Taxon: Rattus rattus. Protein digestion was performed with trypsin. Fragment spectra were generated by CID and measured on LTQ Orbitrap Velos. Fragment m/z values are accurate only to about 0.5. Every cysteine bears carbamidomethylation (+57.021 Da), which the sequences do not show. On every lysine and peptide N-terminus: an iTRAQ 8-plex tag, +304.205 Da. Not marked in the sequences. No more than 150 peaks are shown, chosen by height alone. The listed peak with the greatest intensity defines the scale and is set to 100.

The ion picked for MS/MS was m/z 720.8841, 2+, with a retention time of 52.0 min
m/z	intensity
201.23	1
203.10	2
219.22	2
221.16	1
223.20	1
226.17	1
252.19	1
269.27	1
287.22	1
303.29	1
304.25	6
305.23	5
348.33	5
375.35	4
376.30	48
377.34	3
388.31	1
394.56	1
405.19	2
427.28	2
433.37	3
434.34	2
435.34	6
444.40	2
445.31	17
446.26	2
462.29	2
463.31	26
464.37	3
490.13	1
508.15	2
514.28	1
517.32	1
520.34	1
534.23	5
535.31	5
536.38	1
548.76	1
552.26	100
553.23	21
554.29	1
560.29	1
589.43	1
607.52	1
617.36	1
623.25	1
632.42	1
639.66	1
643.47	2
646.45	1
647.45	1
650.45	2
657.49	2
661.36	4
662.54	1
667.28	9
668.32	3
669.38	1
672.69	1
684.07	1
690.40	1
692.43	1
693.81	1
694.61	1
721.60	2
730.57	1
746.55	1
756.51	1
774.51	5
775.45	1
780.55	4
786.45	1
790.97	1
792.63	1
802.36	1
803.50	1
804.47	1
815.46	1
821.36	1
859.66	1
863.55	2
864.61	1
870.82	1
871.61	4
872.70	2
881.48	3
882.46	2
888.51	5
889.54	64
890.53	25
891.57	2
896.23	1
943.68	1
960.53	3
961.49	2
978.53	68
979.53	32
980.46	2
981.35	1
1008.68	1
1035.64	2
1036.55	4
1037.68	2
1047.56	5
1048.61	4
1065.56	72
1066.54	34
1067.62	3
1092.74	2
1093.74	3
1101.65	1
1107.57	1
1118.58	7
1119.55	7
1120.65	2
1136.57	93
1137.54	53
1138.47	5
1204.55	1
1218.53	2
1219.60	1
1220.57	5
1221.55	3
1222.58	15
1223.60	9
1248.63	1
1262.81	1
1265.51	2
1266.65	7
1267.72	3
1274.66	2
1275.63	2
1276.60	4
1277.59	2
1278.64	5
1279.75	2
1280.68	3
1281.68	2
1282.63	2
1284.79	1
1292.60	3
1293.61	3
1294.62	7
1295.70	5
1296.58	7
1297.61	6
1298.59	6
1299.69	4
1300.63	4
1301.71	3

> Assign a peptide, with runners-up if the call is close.
ASPTLDFTER
Conf.: 99%
Runners-up: -

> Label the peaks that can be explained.
304.25: y2 | 348.33: a1 | 376.30: b1 | 377.34: b1 iso1 | 405.19: y3 | 435.34: a2 | 445.31: b2-H2O | 463.31: b2 | 464.37: b2 iso1 | 534.23: y4-H2O | 552.26: y4 | 553.23: y4 iso1 | 661.36: b4 | 662.54: b4 iso1 | 667.28: y5 | 668.32: y5 iso1 | 774.51: b5 | 775.45: b5 iso1 | 780.55: y6 | 871.61: b6-H2O | 872.70: b6-H2O iso1 | 881.48: y7 | 882.46: y7 iso1 | 889.54: b6 | 890.53: b6 iso1 | 960.53: y8-H2O | 978.53: y8 | 979.53: y8 iso1 | 1036.55: b7 | 1037.68: b7 iso1 | 1047.56: y9-H2O | 1065.56: y9 | 1066.54: y9 iso1 | 1266.65: b9 | 1267.72: b9 iso1